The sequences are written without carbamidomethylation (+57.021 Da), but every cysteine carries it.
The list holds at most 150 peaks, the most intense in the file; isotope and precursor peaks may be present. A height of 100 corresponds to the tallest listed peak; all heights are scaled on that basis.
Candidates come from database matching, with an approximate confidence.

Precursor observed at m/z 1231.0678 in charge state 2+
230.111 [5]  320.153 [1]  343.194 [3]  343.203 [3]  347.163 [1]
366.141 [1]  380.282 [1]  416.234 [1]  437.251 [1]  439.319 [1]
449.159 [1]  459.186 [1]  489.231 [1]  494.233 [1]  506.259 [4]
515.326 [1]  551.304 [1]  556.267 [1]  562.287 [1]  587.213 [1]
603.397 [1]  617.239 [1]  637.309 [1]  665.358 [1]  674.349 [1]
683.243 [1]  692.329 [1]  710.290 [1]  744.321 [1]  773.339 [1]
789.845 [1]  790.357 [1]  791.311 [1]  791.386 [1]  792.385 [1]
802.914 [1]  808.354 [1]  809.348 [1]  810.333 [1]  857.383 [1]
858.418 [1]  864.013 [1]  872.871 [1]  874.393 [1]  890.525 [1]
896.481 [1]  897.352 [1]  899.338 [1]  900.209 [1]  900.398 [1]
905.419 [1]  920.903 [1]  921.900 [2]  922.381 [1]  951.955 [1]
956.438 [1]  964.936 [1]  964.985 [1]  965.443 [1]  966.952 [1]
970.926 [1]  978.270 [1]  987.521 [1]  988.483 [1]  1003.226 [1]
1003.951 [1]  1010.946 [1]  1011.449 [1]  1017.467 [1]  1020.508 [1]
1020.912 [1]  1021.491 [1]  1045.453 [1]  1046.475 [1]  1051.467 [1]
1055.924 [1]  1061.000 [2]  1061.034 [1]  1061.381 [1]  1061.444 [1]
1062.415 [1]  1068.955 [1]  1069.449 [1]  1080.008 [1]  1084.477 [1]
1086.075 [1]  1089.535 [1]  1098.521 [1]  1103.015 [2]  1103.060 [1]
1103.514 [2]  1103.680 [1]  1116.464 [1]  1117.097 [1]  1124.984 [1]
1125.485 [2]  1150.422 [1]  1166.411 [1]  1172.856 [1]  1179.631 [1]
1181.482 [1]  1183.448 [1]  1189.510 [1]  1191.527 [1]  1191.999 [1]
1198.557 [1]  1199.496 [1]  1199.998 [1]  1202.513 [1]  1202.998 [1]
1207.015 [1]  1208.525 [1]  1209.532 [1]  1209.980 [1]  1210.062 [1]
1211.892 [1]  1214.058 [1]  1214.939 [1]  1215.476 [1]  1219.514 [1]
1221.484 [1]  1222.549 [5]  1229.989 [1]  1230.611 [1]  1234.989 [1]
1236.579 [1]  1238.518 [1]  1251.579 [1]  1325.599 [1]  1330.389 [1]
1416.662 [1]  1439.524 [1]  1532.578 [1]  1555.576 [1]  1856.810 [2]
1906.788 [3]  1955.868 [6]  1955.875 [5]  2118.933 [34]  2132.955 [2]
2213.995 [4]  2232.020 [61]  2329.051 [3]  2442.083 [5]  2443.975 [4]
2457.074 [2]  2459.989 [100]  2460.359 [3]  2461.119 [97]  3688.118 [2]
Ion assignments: {"2461.119": "prec", "2232.020": "b20", "2118.933": "b19", "1955.875": "b18", "1222.549": "prec-NH3²⁺", "230.111": "y2", "2213.995": "b20-H2O", "506.259": "y4", "343.194": "y3", "2329.051": "b21", "1125.485": "b11-NH3", "1856.810": "b17", "1116.464": "y20-NH3²⁺", "773.339": "b7", "1045.453": "b10", "1416.662": "y12", "1051.467": "b19-NH3²⁺", "1124.984": "y20²⁺", "1017.467": "a10", "900.398": "b16²⁺", "791.386": "y7", "874.393": "b8", "489.231": "y4-NH3", "792.385": "y7 13C"}
Leading candidate: IVIGCDDTGNPVHYEEGVYIPN (90%)
Formula: C108H161N27O37S
Precursor error: -2.3 ppm
Share of listed intensity explained: 53%
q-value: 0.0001
Protein match: Ribonuclease A-domain domain-containing protein (A0A8C9YYJ8)
Residues the ladder does not order: I1-V2, I3-D7, G9-N10, P11-E15

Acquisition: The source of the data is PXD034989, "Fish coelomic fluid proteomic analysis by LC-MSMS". Protein cleavage by trypsin. Instrument | timsTOF Pro.